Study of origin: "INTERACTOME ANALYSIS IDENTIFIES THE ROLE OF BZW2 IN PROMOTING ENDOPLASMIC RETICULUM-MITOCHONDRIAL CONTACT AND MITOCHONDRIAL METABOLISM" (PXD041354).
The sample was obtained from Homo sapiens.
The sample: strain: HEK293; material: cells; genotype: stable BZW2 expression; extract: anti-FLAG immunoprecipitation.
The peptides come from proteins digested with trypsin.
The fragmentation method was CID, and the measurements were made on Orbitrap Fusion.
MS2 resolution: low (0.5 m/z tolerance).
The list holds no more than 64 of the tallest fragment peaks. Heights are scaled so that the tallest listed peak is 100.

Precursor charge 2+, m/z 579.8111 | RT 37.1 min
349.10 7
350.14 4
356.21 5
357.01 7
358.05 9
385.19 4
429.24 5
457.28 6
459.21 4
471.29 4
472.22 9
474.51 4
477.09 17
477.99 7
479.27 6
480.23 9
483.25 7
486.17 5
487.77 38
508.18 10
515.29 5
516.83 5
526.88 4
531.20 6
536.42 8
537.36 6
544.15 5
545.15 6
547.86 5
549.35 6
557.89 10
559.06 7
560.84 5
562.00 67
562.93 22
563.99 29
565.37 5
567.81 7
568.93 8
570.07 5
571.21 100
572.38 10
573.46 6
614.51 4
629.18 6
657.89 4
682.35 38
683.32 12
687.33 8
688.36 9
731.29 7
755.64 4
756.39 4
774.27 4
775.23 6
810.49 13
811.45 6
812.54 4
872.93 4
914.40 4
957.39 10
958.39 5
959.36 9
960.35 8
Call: NSFQPISSLR[+10.0083]
How sure: secure, 98%
Other possibilities: none in contention
Calculated mass: 1157.6068 Da | Precursor mass error: +0.7 ppm | Backbone bonds with an ion: 4 of 9 | From protein: RNA-binding protein 10 (RBM10, P98175) | Species: Homo sapiens | Precursor neutral mass: 1157.608 Da | Order not shown by the fragments: N1-F3, P5-I6, S8-R10
Annotated peaks: b3 = 349.10, y3 = 385.19, b4-H2O = 459.21, y4 = 472.22, b4 = 477.09, b4 M+1 = 477.99, prec-H2O++ = 571.21, y6 = 682.35, y6 M+1 = 683.32, b6 = 687.33, b7-H2O = 756.39, b7 = 774.27, y7 = 810.49, y7 M+1 = 811.45, b9-NH3 or y8 = 957.39